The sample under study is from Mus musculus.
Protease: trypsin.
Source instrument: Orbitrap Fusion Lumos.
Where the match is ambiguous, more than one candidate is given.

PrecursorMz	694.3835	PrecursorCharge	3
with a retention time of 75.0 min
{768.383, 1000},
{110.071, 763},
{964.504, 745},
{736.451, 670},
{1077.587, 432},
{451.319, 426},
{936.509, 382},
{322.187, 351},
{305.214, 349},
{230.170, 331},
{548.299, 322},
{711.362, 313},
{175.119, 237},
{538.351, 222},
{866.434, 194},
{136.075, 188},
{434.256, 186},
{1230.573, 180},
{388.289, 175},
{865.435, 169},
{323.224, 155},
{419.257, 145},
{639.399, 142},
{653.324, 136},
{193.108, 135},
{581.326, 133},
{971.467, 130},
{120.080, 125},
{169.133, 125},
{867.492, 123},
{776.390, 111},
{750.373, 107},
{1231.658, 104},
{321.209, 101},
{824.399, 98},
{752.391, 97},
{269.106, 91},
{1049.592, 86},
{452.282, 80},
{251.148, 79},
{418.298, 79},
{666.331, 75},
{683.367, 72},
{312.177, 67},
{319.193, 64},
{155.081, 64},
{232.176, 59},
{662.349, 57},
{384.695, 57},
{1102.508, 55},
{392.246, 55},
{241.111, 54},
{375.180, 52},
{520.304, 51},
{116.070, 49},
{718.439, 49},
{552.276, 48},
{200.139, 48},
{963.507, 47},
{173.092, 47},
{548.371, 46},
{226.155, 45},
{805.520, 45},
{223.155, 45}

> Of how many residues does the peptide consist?
Residues: 13.

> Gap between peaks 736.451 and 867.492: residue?
A gap of 131.041 fits methionine (M), residue mass 131.040.

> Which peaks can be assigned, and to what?
110.071 Imm-H
136.075 Imm-Y
155.081 GP internal
223.155 LH-CO internal
241.111 HM-CO internal
251.148 LH internal
269.106 HM internal
305.214 tag ion
419.257 b1
451.319 y1
520.304 a2
538.351 y2
548.299 b2
639.399 y3
683.367 a3
711.362 b3
718.439 y4-H2O
736.451 y4
750.373 b4-H2O
768.383 b4
865.435 b5
867.492 y5
936.509 a6
964.504 b6
1049.592 a7
1077.587 b7

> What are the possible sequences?
[TMTpro]-NEYGPVLHMPTSK[TMTpro] (99%)